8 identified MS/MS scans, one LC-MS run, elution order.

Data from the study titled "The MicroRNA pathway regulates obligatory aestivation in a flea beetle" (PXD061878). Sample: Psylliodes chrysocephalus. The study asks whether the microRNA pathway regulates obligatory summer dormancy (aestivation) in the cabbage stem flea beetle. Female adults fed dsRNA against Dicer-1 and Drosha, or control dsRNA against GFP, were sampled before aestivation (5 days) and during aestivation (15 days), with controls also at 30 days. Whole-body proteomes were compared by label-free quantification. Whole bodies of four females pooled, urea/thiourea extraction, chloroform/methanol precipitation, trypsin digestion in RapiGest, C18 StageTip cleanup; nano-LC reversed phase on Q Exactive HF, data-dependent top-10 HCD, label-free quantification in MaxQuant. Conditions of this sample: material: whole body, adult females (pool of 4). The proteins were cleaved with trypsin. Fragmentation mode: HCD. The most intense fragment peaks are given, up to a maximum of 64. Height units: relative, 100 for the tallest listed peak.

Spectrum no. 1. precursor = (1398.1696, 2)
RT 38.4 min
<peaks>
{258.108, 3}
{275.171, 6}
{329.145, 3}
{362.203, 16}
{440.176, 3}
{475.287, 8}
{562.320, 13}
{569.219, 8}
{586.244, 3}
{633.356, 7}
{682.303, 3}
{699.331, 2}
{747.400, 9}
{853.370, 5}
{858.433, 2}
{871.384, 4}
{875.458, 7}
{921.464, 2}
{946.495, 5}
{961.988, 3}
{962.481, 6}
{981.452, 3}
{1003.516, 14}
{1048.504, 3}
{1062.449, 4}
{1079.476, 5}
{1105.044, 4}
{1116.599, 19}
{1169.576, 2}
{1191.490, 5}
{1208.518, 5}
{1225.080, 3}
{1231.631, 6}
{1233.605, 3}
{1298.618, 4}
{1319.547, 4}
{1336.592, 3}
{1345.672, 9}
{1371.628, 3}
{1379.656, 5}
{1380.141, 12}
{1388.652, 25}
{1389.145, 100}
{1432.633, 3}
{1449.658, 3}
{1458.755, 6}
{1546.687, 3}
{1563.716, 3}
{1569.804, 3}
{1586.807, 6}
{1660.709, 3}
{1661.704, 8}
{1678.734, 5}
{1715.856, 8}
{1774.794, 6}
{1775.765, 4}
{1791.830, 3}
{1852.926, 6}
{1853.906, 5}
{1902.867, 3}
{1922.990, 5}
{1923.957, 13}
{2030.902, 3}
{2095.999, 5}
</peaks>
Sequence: QAEQELGDAHEQLNDLGAQNASLSGAK at M+1, 99%
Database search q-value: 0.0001 | Species: Psylliodes chrysocephalus | Order not fixed by the main ion series: Q1-E3, G7-D8, G25-K27
Ion assignments:
m/z 258.108: int(EQ)
m/z 275.171: y3
m/z 329.145: b3
m/z 362.203: y4
m/z 440.176: b4-NH3
m/z 475.287: y5
m/z 562.320: y6
m/z 569.219: b5-NH3
m/z 586.244: b5
m/z 633.356: y7
m/z 682.303: b6-NH3
m/z 699.331: b6
m/z 747.400: y8
m/z 853.370: b8-H2O
m/z 858.433: y17(2+)
m/z 871.384: b8
m/z 875.458: y9
m/z 946.495: y10
m/z 962.481: y19(2+)
m/z 1003.516: y11
m/z 1048.504: y21(2+)
m/z 1062.449: b10-NH3
m/z 1079.476: b10
m/z 1105.044: y22(2+)
m/z 1116.599: y12
m/z 1169.576: y23(2+)
m/z 1191.490: b11-NH3
m/z 1208.518: b11
m/z 1225.080: y24-NH3(2+)
m/z 1231.631: y13
m/z 1233.605: y24(2+)
m/z 1319.547: b12-NH3
m/z 1345.672: y14
m/z 1388.652: p-H2O(2+)
m/z 1389.145: p-NH3(2+)
m/z 1432.633: b13-NH3
m/z 1449.658: b13
m/z 1458.755: y15
m/z 1546.687: b14-NH3
m/z 1563.716: b14
m/z 1586.807: y16
m/z 1660.709: b15-H2O
m/z 1661.704: b15-NH3
m/z 1678.734: b15
m/z 1715.856: y17
m/z 1774.794: b16-NH3
m/z 1791.830: b16
m/z 1852.926: y18
m/z 1923.957: y19
m/z 2030.902: b19-NH3
m/z 2095.999: y21

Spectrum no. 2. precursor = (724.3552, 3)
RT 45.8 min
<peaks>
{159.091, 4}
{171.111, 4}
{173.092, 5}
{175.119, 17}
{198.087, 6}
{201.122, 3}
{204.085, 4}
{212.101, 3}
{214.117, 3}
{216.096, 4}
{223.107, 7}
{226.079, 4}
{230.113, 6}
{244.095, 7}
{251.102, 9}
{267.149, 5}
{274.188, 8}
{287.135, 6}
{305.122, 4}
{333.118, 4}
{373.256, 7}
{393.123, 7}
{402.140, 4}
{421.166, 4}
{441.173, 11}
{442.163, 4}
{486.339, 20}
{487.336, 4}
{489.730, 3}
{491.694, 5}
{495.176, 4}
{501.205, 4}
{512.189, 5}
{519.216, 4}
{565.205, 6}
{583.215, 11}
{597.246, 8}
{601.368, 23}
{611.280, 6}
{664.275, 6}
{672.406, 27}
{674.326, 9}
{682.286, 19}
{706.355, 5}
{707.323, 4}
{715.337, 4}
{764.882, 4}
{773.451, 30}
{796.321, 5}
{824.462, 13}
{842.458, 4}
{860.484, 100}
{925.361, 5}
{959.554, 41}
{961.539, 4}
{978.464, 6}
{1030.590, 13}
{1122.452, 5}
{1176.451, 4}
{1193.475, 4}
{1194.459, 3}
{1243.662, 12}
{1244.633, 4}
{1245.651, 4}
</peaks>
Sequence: YSC(cam)TAVNEGGTAVSTADLVVR at M+1, 99%
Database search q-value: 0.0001 | Species: Psylliodes chrysocephalus | Order not fixed by the main ion series: Y1-S2, C3-A5, N7-T11
Ion assignments:
m/z 171.111: int(AV)
m/z 173.092: int(TA)
m/z 175.119: y1
m/z 198.087: int(GGT-H2O)
m/z 212.101: int(GTA-H2O)
m/z 214.117: int(VN)
m/z 216.096: int(GGT)
m/z 223.107: a2
m/z 230.113: int(GTA)
m/z 244.095: int(NE)
m/z 251.102: b2
m/z 274.188: y2
m/z 287.135: int(GGTA)
m/z 373.256: y3
m/z 393.123: b3-H2O
m/z 486.339: y4
m/z 565.205: b5-H2O
m/z 583.215: b5
m/z 601.368: y5
m/z 664.275: b6-H2O
m/z 672.406: y6
m/z 682.286: b6
m/z 773.451: y7
m/z 860.484: y8
m/z 959.554: y9
m/z 1030.590: y10
m/z 1122.452: b11-H2O

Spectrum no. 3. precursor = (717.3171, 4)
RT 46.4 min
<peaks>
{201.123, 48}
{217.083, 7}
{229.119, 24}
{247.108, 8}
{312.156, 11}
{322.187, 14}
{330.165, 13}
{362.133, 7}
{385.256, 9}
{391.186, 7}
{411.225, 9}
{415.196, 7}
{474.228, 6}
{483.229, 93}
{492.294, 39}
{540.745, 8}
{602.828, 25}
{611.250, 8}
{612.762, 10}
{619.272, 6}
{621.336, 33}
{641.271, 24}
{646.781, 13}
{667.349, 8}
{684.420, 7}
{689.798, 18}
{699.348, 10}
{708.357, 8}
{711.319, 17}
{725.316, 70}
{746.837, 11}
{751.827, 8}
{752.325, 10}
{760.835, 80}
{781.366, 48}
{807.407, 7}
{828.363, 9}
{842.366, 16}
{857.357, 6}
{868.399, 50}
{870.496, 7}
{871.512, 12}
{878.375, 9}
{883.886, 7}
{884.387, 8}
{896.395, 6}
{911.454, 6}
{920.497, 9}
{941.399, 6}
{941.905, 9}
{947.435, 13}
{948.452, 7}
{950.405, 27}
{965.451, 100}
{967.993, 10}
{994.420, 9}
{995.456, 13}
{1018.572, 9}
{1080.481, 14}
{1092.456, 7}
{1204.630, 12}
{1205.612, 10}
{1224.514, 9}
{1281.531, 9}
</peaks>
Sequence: DITVC(cam)HMHTEGPAAYTDPSC(cam)EGIFR at M+2, 99%
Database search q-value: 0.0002 | Species: Psylliodes chrysocephalus | Order not fixed by the main ion series: D1-I2, V4-M7, T9-E10, G22-I23, F24-R25
Ion assignments:
m/z 201.123: a2
m/z 217.083: int(TD)
m/z 229.119: b2
m/z 312.156: b3-H2O
m/z 322.187: y2
m/z 330.165: b3
m/z 391.186: y6(2+)
m/z 411.225: b4-H2O
m/z 474.228: y8-H2O(2+)
m/z 483.229: y8(2+)
m/z 492.294: y4
m/z 540.745: y9(2+)
m/z 612.762: b10(2+)
m/z 619.272: int(PAAYTD)
m/z 621.336: y5
m/z 641.271: b11(2+)
m/z 689.798: b12(2+)
m/z 725.316: b13(2+)
m/z 751.827: b14-H2O(2+)
m/z 752.325: b14-H2O(2+)+i
m/z 760.835: b14(2+)
m/z 781.366: y6
m/z 842.366: b15(2+)
m/z 857.357: b7
m/z 868.399: y7
m/z 883.886: b16-H2O(2+)
m/z 884.387: b16-H2O(2+)+i
m/z 941.399: b17-H2O(2+)
m/z 941.905: b17-H2O(2+)+i
m/z 947.435: y8-H2O
m/z 950.405: b17(2+)
m/z 965.451: y8
m/z 994.420: b8
m/z 1080.481: y9
m/z 1224.514: b10
m/z 1281.531: b11

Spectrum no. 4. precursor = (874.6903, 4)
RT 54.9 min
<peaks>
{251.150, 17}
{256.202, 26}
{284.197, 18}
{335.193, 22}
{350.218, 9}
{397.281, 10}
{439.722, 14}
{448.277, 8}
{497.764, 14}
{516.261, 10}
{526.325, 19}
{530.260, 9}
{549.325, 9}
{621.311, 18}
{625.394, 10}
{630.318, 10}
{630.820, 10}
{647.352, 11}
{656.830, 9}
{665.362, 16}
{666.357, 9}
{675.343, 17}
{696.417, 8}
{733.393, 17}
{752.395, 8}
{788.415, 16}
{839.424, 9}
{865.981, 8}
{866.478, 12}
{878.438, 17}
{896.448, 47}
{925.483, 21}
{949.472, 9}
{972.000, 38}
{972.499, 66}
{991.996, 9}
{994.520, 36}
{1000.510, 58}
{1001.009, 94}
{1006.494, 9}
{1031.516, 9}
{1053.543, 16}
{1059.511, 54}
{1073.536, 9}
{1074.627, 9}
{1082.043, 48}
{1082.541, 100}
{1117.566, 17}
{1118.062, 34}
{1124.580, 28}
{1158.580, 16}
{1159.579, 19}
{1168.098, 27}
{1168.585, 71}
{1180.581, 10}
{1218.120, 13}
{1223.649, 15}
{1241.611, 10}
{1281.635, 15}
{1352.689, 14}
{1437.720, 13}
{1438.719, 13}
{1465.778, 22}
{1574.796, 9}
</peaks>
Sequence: IHVDSISSGYVTAYGPGLTHGVTGEPSNFTISTK at M+3, 99%
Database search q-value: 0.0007 | Species: Psylliodes chrysocephalus | Order not fixed by the main ion series: I1-H2, D4-I6, P16-T19, G21-V22, G24-E25, P26-F29, T33-K34
Ion assignments:
m/z 251.150: b2
m/z 335.193: y3
m/z 350.218: b3
m/z 439.722: b9-H2O(2+)
m/z 448.277: y4
m/z 497.764: y9(2+)
m/z 530.260: b10(2+)
m/z 549.325: y5
m/z 621.311: b12-H2O(2+)
m/z 630.318: b12(2+)
m/z 630.820: b12(2+)+i
m/z 647.352: b6-H2O
m/z 656.830: b13-H2O(2+)
m/z 665.362: b6
m/z 752.395: b7
m/z 839.424: b8
m/z 878.438: b9-H2O
m/z 896.448: b9
m/z 972.000: y19(2+)
m/z 972.499: y19(2+)+i
m/z 991.996: y20-NH3(2+)
m/z 994.520: y9
m/z 1000.510: y20(2+)
m/z 1001.009: y20(2+)+i
m/z 1031.516: a10
m/z 1059.511: b10
m/z 1073.536: y21-NH3(2+)
m/z 1082.043: y21(2+)
m/z 1082.541: b32(3+)
m/z 1117.566: y22(2+)
m/z 1118.062: y22(2+)+i
m/z 1158.580: b11
m/z 1159.579: y23-NH3(2+)
m/z 1180.581: y11
m/z 1241.611: b12-H2O
m/z 1281.635: y12
m/z 1437.720: y14
m/z 1438.719: y14+i
m/z 1574.796: y15

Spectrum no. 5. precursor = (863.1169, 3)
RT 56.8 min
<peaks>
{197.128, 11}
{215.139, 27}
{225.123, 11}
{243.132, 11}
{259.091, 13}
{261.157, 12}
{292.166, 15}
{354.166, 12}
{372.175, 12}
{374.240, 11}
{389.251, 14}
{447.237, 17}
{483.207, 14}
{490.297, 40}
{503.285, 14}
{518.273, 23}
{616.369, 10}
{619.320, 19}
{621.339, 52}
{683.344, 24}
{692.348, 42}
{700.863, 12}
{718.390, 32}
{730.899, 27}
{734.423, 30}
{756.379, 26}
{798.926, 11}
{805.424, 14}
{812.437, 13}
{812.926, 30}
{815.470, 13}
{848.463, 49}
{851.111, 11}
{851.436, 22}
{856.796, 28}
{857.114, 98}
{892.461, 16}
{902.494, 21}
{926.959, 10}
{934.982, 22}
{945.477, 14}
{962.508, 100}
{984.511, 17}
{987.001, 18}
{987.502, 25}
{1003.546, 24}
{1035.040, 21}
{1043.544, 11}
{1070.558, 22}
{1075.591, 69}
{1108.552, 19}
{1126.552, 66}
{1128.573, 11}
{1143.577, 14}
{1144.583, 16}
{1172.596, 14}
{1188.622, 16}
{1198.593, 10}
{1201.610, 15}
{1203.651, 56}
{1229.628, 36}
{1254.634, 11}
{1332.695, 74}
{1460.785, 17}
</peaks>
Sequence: KGGGFATVSSAYKEQLNNLMTTLR at M+1, 99%
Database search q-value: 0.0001 | Species: Psylliodes chrysocephalus | Order not fixed by the main ion series: G4-F5, T22-R24
Ion assignments:
m/z 197.128: int(TL-H2O)
m/z 215.139: int(TL)
m/z 292.166: int(YK)
m/z 389.251: y3
m/z 447.237: b5
m/z 490.297: y4
m/z 518.273: b6
m/z 619.320: b7
m/z 621.339: y5
m/z 683.344: b14-H2O(2+)
m/z 692.348: b14(2+)
m/z 718.390: b8
m/z 730.899: y12(2+)
m/z 734.423: y6
m/z 756.379: b15(2+)
m/z 805.424: b9
m/z 812.437: y13(2+)
m/z 812.926: b16(2+)
m/z 848.463: y7
m/z 857.114: p-NH3(3+)
m/z 892.461: b10
m/z 926.959: b18(2+)
m/z 934.982: y16(2+)
m/z 945.477: b11-H2O
m/z 962.508: y8
m/z 984.511: y17(2+)
m/z 1035.040: y18(2+)
m/z 1070.558: y19(2+)
m/z 1075.591: y9
m/z 1108.552: b12-H2O
m/z 1126.552: b12
m/z 1172.596: y21(2+)
m/z 1203.651: y10
m/z 1229.628: y23(2+)
m/z 1254.634: b13
m/z 1332.695: y11
m/z 1460.785: y12

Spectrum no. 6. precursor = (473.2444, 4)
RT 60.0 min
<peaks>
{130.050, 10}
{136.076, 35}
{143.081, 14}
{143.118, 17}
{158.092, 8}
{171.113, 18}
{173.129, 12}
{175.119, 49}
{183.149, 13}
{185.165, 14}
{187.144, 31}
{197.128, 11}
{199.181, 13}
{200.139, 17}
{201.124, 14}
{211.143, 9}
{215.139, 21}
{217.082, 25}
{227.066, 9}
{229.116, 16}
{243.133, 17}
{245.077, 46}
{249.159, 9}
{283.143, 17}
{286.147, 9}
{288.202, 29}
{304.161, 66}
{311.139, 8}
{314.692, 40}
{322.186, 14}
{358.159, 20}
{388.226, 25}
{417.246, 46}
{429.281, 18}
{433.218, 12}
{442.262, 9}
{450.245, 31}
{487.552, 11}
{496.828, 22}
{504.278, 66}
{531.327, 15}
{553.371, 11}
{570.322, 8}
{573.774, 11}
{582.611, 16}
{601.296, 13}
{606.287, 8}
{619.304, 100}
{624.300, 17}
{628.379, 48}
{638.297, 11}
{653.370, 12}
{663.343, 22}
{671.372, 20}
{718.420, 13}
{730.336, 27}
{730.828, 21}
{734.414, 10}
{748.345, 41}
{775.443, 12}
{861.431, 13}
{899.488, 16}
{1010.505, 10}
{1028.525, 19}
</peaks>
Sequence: AKLEQTLDELEDSLER at M+1, 99%
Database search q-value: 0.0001 | Species: Psylliodes chrysocephalus | Order not fixed by the main ion series: A1-K2, L3-E4, L7-D8
Ion assignments:
m/z 158.092: y1-NH3
m/z 173.129: int(SL-CO)
m/z 175.119: y1
m/z 187.144: int(TL-CO)
m/z 197.128: int(TL-H2O)
m/z 200.139: b2
m/z 201.124: int(SL)
m/z 215.139: int(TL)
m/z 217.082: int(DE-CO)
m/z 227.066: int(DE-H2O)
m/z 229.116: int(LD)
m/z 243.133: int(LE)
m/z 245.077: int(DE)
m/z 304.161: y2
m/z 358.159: int(LDE)
m/z 417.246: y3
m/z 442.262: b4
m/z 450.245: b8(2+)
m/z 504.278: y4
m/z 570.322: b5
m/z 601.296: y5-H2O
m/z 619.304: y5
m/z 671.372: b6
m/z 730.336: y6-H2O
m/z 748.345: y6
m/z 861.431: y7
m/z 899.488: b8
m/z 1028.525: b9

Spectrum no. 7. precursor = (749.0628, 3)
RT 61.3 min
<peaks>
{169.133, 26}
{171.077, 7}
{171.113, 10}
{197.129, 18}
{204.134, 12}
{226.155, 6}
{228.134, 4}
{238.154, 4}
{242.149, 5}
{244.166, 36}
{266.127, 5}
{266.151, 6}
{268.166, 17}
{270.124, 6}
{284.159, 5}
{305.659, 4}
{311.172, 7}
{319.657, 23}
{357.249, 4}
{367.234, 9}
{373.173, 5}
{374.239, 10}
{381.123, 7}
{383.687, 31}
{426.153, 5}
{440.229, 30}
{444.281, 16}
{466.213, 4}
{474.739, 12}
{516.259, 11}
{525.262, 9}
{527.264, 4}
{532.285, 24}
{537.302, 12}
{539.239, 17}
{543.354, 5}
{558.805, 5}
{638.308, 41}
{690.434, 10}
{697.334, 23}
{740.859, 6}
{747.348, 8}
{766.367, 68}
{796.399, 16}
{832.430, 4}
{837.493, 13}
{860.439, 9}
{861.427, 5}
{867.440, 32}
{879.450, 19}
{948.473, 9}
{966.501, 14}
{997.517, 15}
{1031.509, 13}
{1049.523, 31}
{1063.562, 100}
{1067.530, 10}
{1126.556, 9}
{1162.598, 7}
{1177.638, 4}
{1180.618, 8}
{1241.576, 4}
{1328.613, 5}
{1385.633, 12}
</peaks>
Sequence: HQC(cam)LVQLSTLPVAVC(cam)YGIGK at M+2, 99%
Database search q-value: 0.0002 | Species: Psylliodes chrysocephalus | Order not fixed by the main ion series: H1-Q2, S8-T9, P11-V12, G17-I18, G19-K20
Ion assignments:
m/z 169.133: int(PV-CO)
m/z 171.113: int(VA)
m/z 197.129: int(PV)
m/z 204.134: y2
m/z 228.134: int(VQ)
m/z 242.149: int(QL)
m/z 266.127: b2
m/z 268.166: int(PVA)
m/z 270.124: b4(2+)
m/z 319.657: b5(2+)
m/z 367.234: int(PVAV)
m/z 374.239: y4
m/z 381.123: int(C(cam)YG)
m/z 383.687: b6(2+)
m/z 426.153: b3
m/z 440.229: b7(2+)
m/z 474.739: b8-H2O(2+)
m/z 525.262: b9-H2O(2+)
m/z 527.264: int(PVAVC(cam))
m/z 532.285: y10(2+)
m/z 537.302: y5
m/z 539.239: b4
m/z 638.308: b5
m/z 697.334: y6
m/z 766.367: b6
m/z 796.399: y7
m/z 867.440: y8
m/z 879.450: b7
m/z 948.473: b8-H2O
m/z 1049.523: b9-H2O
m/z 1063.562: y10
m/z 1067.530: b9
m/z 1162.598: b10-H2O
m/z 1180.618: b10

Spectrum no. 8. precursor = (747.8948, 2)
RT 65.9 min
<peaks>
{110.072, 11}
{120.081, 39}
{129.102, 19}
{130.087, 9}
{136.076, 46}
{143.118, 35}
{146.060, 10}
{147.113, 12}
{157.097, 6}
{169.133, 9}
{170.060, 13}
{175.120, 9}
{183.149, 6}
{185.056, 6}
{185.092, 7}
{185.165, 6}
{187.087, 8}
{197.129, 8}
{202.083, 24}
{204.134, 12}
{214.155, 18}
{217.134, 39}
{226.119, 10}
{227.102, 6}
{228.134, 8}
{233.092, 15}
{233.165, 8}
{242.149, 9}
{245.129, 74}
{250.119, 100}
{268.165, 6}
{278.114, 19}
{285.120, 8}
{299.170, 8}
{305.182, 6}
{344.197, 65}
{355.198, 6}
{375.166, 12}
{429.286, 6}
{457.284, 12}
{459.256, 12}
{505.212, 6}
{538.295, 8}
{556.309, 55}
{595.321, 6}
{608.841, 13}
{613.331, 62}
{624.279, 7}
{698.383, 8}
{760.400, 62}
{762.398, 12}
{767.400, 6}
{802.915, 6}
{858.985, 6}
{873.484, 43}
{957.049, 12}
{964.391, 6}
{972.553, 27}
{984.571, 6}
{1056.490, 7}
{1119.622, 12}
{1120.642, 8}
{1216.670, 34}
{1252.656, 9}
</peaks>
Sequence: NYPFVIFGPPGTGK at M+1, 99%
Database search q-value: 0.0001 | Species: Psylliodes chrysocephalus | Order not fixed by the main ion series: N1-Y2, P10-G11
Ion assignments:
m/z 120.081: F immonium
m/z 129.102: y1-H2O
m/z 130.087: y1-NH3
m/z 136.076: Y immonium
m/z 147.113: y1
m/z 204.134: y2
m/z 217.134: int(PF-CO)
m/z 245.129: int(PF)
m/z 250.119: a2
m/z 278.114: b2
m/z 305.182: y3
m/z 344.197: y4-H2O
m/z 375.166: b3
m/z 457.284: int(PFVI)
m/z 459.256: y5
m/z 505.212: b4-NH3
m/z 538.295: y6-H2O
m/z 556.309: y6
m/z 595.321: y7-H2O
m/z 608.841: y12(2+)
m/z 613.331: y7
m/z 760.400: y8
m/z 873.484: y9
m/z 972.553: y10
m/z 1119.622: y11
m/z 1216.670: y12